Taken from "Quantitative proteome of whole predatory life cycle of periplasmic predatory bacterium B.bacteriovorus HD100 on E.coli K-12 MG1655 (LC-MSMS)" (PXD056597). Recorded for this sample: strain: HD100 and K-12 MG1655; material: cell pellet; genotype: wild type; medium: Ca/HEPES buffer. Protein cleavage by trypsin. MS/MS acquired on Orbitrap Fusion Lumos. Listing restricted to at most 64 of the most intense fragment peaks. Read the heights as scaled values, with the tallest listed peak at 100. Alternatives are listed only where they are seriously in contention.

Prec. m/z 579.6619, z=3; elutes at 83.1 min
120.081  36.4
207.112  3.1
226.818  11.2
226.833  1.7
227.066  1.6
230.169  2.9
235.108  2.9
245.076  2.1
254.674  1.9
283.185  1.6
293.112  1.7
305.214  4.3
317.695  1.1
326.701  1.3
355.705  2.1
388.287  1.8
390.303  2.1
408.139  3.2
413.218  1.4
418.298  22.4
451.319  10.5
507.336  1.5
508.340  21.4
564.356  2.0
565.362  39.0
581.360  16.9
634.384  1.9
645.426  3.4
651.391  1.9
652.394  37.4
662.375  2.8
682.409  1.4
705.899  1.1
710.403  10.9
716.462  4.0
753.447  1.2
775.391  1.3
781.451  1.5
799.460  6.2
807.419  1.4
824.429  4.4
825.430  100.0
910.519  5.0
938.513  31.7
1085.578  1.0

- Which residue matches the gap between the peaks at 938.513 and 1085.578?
  Peak-to-peak difference 147.065; matches phenylalanine (F), residue mass 147.068.

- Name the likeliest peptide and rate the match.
  [+304.2071]-LYEDLFSGGK[+304.2071]
Conf.: 99%

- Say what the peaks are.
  {"120.081": "imm. F", "207.112": "FS-CO internal", "227.066": "ED-H2O internal", "235.108": "FS internal", "245.076": "ED internal", "254.674": "y2(2+)", "283.185": "y3(2+)", "293.112": "YE internal", "305.214": "cleaved tag", "317.695": "y4-H2O(2+)", "326.701": "y4(2+)", "390.303": "a1", "408.139": "YED internal", "418.298": "b1", "451.319": "y1", "508.340": "y2", "565.362": "y3", "581.360": "b2", "634.384": "y4-H2O", "652.394": "y4", "682.409": "a3", "710.403": "b3", "781.451": "y5-H2O", "799.460": "y5", "807.419": "b4-H2O", "825.430": "b4", "910.519": "a5", "938.513": "b5", "1085.578": "b6"}

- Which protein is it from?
  Octaprenyl diphosphate synthase (ispB, Q6MQB9), residues 26 to 35.

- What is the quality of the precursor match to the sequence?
  Calc. m/z 579.6620, error -0.2 ppm.

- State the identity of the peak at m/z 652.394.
  It is y4 at m/z 652.394: the last 4 residues (SGGK), charge 1+.

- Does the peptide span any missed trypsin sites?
  No, none.